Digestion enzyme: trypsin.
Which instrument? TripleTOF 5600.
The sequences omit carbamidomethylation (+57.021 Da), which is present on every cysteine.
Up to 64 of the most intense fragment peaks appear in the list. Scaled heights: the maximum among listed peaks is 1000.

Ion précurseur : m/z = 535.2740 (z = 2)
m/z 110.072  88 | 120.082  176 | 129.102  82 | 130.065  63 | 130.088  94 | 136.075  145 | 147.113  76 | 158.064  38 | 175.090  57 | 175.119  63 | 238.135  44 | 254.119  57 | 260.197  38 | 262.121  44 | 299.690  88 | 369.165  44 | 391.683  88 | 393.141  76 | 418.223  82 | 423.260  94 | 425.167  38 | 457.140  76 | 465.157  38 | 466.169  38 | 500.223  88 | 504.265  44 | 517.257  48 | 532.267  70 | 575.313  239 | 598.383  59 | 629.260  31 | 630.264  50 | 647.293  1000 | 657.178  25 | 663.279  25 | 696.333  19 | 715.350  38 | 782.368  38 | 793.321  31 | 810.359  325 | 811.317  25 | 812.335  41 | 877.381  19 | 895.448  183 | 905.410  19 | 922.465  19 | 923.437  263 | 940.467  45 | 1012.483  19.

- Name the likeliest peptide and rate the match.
  FNRNDYLK
Confidence: very high, 99%

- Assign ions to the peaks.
  Imm-F 120.082
y1-18 129.102
y1-17 130.088
Imm-Y 136.075
y1 147.113
y2 260.197
b2 262.121
internal-NDY 393.141
b3 418.223
y3 423.260
internal-NRND 500.223
b4 532.267
b5-17 630.264
b5 647.293
b6-17 793.321
b6 810.359
a7 895.448
b7-18 905.410
y7 922.465
b7 923.437

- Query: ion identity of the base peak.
  The signal at m/z 647.293 is annotated b5: the first 5 residues (FNRND), charge 1+.